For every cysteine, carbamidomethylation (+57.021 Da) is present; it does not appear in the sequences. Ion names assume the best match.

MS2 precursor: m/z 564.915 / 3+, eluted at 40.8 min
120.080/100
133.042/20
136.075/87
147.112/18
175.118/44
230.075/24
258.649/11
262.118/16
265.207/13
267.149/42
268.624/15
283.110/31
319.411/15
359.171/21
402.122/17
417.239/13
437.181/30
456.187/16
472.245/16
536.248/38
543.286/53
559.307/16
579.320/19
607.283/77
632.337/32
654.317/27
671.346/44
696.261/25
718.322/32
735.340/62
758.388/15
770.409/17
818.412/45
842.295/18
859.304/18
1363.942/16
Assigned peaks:
175.118	y1 +R
437.181	y3 +M[Oxidation]D
536.248	y4 +V
268.624	y4++
607.283	y5 +A
735.340	y6 +Q
696.261	b6
543.286	y5-CH4SO
671.346	y6-CH4SO
718.322	y6-NH3
359.171	y6-H2O++
770.409	y7-CH4SO
842.295	b7-NH3
267.149	a2
230.075	internal-ND
262.118	internal-FN
402.122	internal-NDGD
120.080	Imm-F
136.075	Imm-Y
First choice: FFNDGDYVQAVM[Oxidation]DR (90%)
Theoretical neutral mass: 1691.7250 Da | Protein's organism: Caenorhabditis elegans | Neutral mass: 1691.723 Da | Residues whose order the peaks leave open: F1-D6, Y7-V8, M12-D13

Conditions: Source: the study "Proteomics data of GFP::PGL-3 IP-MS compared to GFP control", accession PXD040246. The material is from Caenorhabditis elegans. Cleavage enzyme: trypsin. MS instrument: Orbitrap Exploris 480 | fragmentation: HCD.